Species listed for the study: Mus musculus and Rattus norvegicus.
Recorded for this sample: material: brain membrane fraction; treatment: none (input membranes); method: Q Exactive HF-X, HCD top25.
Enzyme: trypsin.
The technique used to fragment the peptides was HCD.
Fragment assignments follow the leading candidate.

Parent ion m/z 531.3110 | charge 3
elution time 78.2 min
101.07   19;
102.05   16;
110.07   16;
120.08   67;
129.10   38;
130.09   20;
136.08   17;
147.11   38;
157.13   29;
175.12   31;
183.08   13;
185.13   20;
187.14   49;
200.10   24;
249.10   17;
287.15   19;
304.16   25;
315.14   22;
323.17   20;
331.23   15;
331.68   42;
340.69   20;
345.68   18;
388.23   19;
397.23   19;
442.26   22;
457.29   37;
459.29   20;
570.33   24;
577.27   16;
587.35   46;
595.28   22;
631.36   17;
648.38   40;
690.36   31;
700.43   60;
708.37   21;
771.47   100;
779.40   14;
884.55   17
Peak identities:
147.11,y1 +K
331.23,y3 +AL
459.29,y4 +Q
587.35,y5 +Q
700.43,y6 +L
771.47,y7 +A
884.55,y8 +L
595.28,b5
708.37,b6 +I
129.10,y1-H2O
130.09,y1-NH3
442.26,y4-NH3
570.33,y5-NH3
249.10,b2-H2O
577.27,b5-H2O
690.36,b6-H2O
345.68,b6-H2O(2+)
102.05,a1
157.13,LA-CO internal
185.13,LA internal
200.10,QA internal
101.07,immonium Q
110.07,immonium H
Peptide matches: {"EHKAEILALQQALK": 0.99}
Modified residues: none
Formula: C71H122N20O21
Mass error: +1.1 ppm
Intensity explained: 58%
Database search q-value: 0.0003
Order not fixed by the main ion series: E1-E5, A12-L13